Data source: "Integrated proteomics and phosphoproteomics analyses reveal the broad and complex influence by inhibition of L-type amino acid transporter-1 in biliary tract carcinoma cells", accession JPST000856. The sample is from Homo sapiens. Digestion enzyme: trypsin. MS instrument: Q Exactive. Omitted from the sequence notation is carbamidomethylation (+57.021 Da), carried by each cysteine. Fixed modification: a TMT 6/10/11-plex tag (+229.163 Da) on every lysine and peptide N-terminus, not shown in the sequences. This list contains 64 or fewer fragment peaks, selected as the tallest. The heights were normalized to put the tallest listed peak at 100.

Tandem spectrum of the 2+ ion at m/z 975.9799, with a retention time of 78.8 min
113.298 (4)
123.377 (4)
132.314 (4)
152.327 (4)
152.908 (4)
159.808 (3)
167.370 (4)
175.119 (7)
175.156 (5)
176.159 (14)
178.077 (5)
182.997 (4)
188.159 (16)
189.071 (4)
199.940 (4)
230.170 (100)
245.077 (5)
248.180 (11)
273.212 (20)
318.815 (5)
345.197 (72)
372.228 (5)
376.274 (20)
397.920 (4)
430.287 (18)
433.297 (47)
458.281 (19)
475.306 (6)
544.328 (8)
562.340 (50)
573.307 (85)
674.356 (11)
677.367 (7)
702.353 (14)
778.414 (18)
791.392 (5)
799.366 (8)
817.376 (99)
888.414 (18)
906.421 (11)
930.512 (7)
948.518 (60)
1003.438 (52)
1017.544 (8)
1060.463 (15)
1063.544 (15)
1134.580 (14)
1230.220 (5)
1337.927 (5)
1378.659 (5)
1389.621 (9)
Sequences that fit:
#1 DLDEDAN(deam)GITDEGK: 0.99
PTMs: deamidation on N7
Formula: C75[13C]8H133N17[15N]2O34
Matched intensity: 82%
Cleavages seen: 13 of 13
Protein: Deoxynucleotidyltransferase terminal-interacting protein 2 (DNTTIP2, Q5QJE6)
Protein positions: 298-311
Precursor neutral mass: 1949.945 Da
Annotated peaks: 230.170 whole tag | 817.376 b5 | 573.307 b3 | 345.197 b1 | 948.518 y7 | 1003.438 b7 | 562.340 y3 | 433.297 y2 | 376.274 y1 | 458.281 b2 | 888.414 b6 | 778.414 y5 | 430.287 a2 | 1063.544 y8 | 1060.463 b8 | 702.353 b4 | 1134.580 y9 | 674.356 a4 | 1389.621 b11 | 544.328 y3-H2O | 799.366 b5-H2O | 930.512 y7-H2O | 677.367 y4 | 1378.659 y11 | 245.077 int(DE)